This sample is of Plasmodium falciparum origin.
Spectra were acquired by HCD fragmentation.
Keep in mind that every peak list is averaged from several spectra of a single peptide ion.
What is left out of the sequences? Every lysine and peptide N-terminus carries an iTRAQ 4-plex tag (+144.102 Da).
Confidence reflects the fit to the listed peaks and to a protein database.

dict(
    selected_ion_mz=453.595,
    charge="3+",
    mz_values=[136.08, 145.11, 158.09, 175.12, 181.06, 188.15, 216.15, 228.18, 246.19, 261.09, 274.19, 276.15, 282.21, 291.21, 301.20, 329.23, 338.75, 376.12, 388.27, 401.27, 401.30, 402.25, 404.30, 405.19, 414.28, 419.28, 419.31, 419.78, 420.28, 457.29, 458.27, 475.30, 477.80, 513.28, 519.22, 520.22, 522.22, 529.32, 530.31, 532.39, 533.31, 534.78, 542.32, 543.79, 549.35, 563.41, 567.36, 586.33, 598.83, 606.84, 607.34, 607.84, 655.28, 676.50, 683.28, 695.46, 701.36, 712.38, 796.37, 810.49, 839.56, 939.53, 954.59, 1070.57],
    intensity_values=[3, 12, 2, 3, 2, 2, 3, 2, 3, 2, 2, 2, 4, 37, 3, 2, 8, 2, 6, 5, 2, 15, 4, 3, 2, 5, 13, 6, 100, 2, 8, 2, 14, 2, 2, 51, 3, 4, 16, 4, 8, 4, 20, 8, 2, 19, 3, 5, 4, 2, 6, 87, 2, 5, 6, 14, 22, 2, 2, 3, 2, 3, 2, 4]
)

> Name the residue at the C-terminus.
K = lysine.

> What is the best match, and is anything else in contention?
MEDYIKK
ID confidence: near certain, 99%

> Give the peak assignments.
136.08 Y immonium, 145.11 whole tag, 274.19 y1-17, 276.15 b1, 282.21 y2^2+, 291.21 y1, 338.75 y3^2+, 405.19 b2, 420.28 y4^2+, 477.80 y5^2+, 520.22 b3, 533.31 y6-18^2+, 534.78 b6^2+, 542.32 y6^2+, 549.35 YIK internal, 563.41 y2, 655.28 a4, 676.50 y3, 683.28 b4, 796.37 b5, 839.56 y4, 954.59 y5

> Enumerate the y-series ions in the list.
y1, y2, y3, y4, y5 and y6.

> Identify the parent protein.
Merozoite surface protein 1 (MSP1, Q8I0U8), residues 253 to 259.

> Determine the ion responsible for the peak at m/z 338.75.
Peak at m/z 338.75, assigned y3^2+: the last 3 residues (IKK), charge 2+.